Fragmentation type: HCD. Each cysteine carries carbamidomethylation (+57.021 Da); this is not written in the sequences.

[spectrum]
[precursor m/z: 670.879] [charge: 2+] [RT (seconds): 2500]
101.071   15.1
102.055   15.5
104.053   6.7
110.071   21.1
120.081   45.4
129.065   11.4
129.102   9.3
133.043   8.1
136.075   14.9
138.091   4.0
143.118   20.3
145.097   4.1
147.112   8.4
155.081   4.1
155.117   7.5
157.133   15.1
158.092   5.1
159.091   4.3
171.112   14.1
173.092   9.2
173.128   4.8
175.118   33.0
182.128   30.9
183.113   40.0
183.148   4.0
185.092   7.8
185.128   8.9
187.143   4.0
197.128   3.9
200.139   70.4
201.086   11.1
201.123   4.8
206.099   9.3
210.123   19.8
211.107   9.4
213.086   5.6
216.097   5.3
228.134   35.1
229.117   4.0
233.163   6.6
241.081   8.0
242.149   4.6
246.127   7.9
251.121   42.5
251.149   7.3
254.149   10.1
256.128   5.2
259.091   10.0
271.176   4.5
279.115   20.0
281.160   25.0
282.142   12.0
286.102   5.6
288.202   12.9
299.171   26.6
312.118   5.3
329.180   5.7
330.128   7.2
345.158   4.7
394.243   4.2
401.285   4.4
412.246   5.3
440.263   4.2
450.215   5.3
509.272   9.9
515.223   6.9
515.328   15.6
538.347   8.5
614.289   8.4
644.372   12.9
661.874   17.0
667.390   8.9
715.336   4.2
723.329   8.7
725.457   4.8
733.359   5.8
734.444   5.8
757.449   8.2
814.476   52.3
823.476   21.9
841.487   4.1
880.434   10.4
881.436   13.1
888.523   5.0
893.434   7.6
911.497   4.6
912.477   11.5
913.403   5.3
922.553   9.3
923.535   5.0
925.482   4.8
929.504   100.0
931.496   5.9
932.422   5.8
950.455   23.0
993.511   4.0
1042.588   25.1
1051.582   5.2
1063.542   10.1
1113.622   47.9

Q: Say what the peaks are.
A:
929.504 y8
200.139 a2
814.476 y7
1113.622 y10
228.134 b2
175.118 y1
299.171 b3
1042.588 y9
281.160 b3-18
143.118 internal-VA-28
210.123 b2-18
661.874 precursor-18(2+)
515.328 y4
102.055 imm(E)
101.071 a1
157.133 internal-AL-28
171.112 internal-VA
644.372 y5
288.202 y2
282.142 b3-17
912.477 y8-17
509.272 b5-18
211.107 b2-17
185.128 internal-AL
757.449 y6
158.092 y1-17
201.123 internal-LN[Deamidated]-28
911.497 y8-18
271.176 a3
401.285 y3
394.243 b4-18
229.117 internal-LN[Deamidated]

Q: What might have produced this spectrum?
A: {"QVALN[Deamidated]GLENILR": "99%"}

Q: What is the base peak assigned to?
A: The ion y8 accounts for m/z 929.504: the last 8 residues (NGLENILR), charge 1+.

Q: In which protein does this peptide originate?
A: Importin subunit alpha-5 (KPNA1, P52294), residues 441 to 452 (other genes whose proteins hold it: 2).

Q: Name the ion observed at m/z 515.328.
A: m/z 515.328 represents y4, namely the last 4 residues (NILR), charge 1+.